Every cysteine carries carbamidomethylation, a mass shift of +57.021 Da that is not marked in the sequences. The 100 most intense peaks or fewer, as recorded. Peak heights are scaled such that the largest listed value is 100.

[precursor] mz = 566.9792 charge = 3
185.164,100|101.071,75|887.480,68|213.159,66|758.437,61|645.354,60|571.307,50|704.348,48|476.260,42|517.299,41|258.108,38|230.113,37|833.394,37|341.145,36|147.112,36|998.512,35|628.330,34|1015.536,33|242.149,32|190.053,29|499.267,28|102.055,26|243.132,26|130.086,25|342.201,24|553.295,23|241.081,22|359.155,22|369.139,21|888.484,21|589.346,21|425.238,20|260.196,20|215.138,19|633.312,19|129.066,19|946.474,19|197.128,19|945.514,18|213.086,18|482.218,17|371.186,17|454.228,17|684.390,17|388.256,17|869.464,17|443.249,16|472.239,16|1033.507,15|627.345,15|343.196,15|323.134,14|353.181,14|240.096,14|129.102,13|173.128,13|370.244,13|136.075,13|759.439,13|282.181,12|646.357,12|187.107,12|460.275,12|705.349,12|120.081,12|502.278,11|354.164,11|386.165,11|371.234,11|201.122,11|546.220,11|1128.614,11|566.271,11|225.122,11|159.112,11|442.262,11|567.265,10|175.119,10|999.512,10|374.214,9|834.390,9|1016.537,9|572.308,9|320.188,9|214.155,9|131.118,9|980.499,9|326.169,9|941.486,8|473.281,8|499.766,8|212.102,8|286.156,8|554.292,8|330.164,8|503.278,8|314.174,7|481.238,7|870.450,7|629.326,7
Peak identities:
| m/z | ion |
|---|---|
| 147.11 | y1 +K |
| 260.20 | y2 +L |
| 388.26 | y3 +Q |
| 517.30 | y4 +E |
| 645.35 | y5 +Q |
| 758.44 | y6 +L |
| 887.48 | y7 +E |
| 1015.54 | y8 +Q |
| 1128.61 | y9 +I |
| 213.16 | b2 +VL |
| 342.20 | b3 +E |
| 443.25 | b4 +T |
| 571.31 | b5 +Q |
| 684.39 | b6 +I |
| 941.49 | b8 +QE |
| 129.10 | y1-H2O |
| 130.09 | y1-NH3 |
| 370.24 | y3-H2O |
| 627.35 | y5-H2O |
| 628.33 | y5-NH3 |
| 314.17 | y5-H2O++ |
| 869.46 | y7-H2O |
| 870.45 | y7-NH3 |
| 998.51 | y8-NH3 |
| 499.27 | y8-H2O++ |
| 425.24 | b4-H2O |
| 553.30 | b5-H2O |
| 185.16 | a2 |
| 212.10 | int. TQ-H2O |
| 214.16 | int. QI-CO |
| 215.14 | int. LE-CO |
| 225.12 | int. LE-H2O |
| 230.11 | int. TQ |
| 240.10 | int. QE-H2O |
| 242.15 | int. QI |
| 243.13 | int. LE |
| 258.11 | int. QE |
| 341.15 | int. ETQ-H2O |
| 343.20 | int. TQI |
| 359.16 | int. ETQ |
| 386.17 | int. QEQ |
| 472.24 | int. LETQ |
| 101.07 | imm(Q) |
| 102.06 | imm(E) |
| 499.77 | y8-H2O++ isotope |
| 572.31 | b5 isotope |
| 646.36 | y5 isotope |
| 759.44 | y6 isotope |
| 888.48 | y7 isotope |
| 999.51 | y8-NH3 isotope |
| 1016.54 | y8 isotope |
Peptide: VLETQIQELQEQLK, almost certain
Calculated mass: 1697.9200 Da
Intensity explained: 65%
Bond coverage: 12 of 13
Taxon: Marchantia polymorpha
Order taken from the database: V1-L2

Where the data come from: The sample is from Marchantia polymorpha. The sample: run type: fraction series; material: thallus with rhizoids; pooled conditions: Tak-1, Tak-2, Mpfer-1, Mpmri-1; extract: strong cation exchange fractionation; fraction: SCX fraction 5. Proteolysis: trypsin. The measurements used Q Exactive Plus as the mass spectrometer and HCD for fragmentation.